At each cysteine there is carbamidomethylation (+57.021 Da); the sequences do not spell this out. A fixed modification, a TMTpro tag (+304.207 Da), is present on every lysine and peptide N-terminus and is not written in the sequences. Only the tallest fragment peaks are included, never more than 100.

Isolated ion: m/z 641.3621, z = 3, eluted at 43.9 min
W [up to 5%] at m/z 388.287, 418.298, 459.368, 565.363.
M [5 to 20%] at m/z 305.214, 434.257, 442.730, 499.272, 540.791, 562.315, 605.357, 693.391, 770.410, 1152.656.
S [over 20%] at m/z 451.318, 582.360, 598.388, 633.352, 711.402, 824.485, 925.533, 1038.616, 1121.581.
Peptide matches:
- EQAHNLTIEMK - near certain
Mods: only the fixed ones
Elemental formula: C71[13C]14H142N18[15N]4O25S
Monoisotopic mass: 1921.0588 Da
Precursor error: +2.9 ppm
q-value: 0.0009
From protein: Uveal autoantigen with coiled-coil domains and ankyrin repeats (UACA, Q9BZF9)
Residues: 731-741
Taxon: Homo sapiens
Measured neutral mass: 1921.064 Da
Interpreted peaks: intact tag at 305.21, b1+ at 434.26, b5++ at 442.73, y1+ at 451.32, b6++ at 499.27, b7-H2O++ at 540.79, b2+ at 562.32, y2+ at 582.36, a3+ at 605.36, b3+ at 633.35, y3-H2O+ at 693.39, y3+ at 711.40, b4+ at 770.41, y4+ at 824.49, y5+ at 925.53, y6+ at 1038.62, y7+ at 1152.66

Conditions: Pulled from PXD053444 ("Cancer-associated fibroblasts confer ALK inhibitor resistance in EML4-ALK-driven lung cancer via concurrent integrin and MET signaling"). Material from Homo sapiens was analysed. Conditions of this sample: run type: fraction series; extract: whole proteome (no phospho-enrichment); tmt channels: vehicle (DMSO) or ALK inhibitor (AL1), monoculture or coculture with fibroblasts, 4 replicates each; fraction: 12. The enzyme used for digestion was trypsin. Which instrument? Q Exactive.